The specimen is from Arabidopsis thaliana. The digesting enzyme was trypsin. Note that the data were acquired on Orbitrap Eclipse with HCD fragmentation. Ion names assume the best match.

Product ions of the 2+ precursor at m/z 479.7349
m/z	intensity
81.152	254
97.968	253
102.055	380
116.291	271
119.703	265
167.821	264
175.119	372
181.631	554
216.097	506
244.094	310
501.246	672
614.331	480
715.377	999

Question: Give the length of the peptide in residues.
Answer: Residues: 7.

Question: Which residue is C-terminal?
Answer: It is arginine (R).

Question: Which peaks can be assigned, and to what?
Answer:
E immonium 102.055
y1 175.119
a2 216.097
b2 244.094
y3 501.246
y4 614.331
y5 715.377

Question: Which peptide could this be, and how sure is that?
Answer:
  NETLYYR - 99%

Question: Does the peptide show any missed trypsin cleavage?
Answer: There are none.